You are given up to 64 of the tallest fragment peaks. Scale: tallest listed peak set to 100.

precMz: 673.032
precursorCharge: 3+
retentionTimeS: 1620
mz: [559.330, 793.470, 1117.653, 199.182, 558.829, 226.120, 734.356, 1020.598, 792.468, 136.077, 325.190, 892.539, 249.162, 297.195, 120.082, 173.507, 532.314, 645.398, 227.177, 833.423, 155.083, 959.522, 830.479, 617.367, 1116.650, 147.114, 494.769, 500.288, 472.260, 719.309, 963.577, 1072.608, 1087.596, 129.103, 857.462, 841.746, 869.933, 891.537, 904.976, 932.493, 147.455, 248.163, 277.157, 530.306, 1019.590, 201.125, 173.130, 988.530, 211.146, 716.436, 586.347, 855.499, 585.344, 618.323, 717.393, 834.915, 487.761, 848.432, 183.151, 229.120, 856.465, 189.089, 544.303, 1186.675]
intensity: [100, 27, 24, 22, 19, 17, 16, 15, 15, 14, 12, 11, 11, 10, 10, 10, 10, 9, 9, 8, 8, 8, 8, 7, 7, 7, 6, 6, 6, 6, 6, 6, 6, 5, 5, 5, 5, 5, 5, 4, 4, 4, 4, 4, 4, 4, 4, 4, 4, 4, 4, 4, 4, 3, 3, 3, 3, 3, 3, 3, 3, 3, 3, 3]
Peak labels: 129.103 (y1-H2O+); 147.114 (y1+); 189.089 (b2+); 617.367 (y6+); 716.436 (y7+); 719.309 (b7+); 830.479 (y8+); 959.522 (y9+); 1072.608 (y10+)
Best candidate: STGDMNILLLENVNATAIK (prob. 0.90)
Modified residues: none | Molecular formula: C86H149N23O30S | Calculated monoisotopic mass: 2016.0561 Da | Bonds covered: 8 of 18 | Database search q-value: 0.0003 | Protein match: D-3-phosphoglycerate dehydrogenase 2 (SER33, P40510) | Residues: 55-73 | Taxon: Saccharomyces cerevisiae | Residues the ladder does not order: S1-T2, G3-I7, N14-I18

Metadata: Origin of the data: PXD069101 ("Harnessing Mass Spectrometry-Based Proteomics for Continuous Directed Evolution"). The biological source of the sample is Saccharomyces cerevisiae. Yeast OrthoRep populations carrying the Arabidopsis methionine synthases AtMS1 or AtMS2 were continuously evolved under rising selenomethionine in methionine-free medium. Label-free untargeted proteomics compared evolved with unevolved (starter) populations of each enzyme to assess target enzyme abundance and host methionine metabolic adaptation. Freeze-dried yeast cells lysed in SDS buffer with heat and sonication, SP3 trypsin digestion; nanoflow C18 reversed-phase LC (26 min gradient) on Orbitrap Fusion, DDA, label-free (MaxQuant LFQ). The sample: method: nano C18 LC, Orbitrap Fusion DDA, label-free. Enzyme used for proteolysis: trypsin. MS2 fragmentation method: HCD.